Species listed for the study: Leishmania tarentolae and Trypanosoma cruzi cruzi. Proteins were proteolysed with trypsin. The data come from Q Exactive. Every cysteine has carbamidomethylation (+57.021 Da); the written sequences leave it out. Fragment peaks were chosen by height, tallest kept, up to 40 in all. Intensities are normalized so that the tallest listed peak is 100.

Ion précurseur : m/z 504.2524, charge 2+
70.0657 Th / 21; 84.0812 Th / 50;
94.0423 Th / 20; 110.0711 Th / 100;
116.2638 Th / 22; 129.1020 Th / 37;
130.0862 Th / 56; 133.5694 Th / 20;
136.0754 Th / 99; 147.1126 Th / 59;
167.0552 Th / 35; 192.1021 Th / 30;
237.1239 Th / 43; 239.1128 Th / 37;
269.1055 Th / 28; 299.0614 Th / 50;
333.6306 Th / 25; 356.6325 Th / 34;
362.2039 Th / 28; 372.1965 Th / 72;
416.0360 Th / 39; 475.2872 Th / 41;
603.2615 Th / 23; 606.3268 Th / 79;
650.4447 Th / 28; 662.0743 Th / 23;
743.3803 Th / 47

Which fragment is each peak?
mz,ion
147.1126,y1 +K
362.2039,y4 +GGT
475.2872,y5 +L
606.3268,y6 +M
743.3803,y7 +H
372.1965,y7^2
129.1020,y1-H2O
130.0862,y1-NH3
237.1239,a2
239.1128,internal TH
269.1055,internal HM
84.0812,immonium K-NH3
110.0711,immonium H
136.0754,immonium Y

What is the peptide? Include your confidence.
YTHMLGGTK
Estimated confidence: secure